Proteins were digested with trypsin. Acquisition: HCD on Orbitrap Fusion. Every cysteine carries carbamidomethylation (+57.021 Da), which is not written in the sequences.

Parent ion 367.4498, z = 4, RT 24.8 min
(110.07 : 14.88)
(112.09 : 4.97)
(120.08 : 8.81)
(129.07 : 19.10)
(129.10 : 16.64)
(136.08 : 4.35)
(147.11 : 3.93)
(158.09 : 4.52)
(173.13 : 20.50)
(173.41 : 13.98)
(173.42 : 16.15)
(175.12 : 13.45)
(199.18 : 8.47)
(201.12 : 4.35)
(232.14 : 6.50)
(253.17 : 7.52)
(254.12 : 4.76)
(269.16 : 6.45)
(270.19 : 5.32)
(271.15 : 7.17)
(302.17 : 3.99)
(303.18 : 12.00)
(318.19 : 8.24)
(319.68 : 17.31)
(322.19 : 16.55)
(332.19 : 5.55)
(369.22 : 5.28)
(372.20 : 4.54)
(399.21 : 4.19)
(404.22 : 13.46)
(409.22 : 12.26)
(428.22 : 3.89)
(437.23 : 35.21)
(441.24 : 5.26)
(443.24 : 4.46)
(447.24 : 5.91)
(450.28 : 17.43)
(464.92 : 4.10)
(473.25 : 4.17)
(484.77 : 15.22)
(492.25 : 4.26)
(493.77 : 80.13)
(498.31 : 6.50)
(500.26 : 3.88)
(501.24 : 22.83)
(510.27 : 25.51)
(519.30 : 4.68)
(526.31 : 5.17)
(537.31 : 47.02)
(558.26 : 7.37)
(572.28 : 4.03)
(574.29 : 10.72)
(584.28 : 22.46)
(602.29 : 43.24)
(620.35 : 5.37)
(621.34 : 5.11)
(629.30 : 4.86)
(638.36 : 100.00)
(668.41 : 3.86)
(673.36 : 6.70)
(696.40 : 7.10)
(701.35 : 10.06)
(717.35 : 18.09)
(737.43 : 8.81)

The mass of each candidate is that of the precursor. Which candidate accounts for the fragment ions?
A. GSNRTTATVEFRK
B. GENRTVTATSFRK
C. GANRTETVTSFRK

Option C, GANRTETVTSFRK. Matches (b and y ions) = 2 for A, 7 for B and 12 for C.

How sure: 99%
Annotation:
112.09	imm R-NH3
120.08	imm F
129.07	b(2)
129.10	y(1)-H2O
147.11	y(1)
269.16	y(4)^2
319.68	y(5)^2
369.22	y(6)^2
372.20	int NRT
399.21	b(4)
450.28	y(3)
492.25	int TSFR
500.26	b(5)
501.24	int NRTE
519.30	y(4)-H2O
537.31	y(4)
620.35	y(5)-H2O
621.34	y(5)-NH3
629.30	b(6)
638.36	y(5)
737.43	y(6)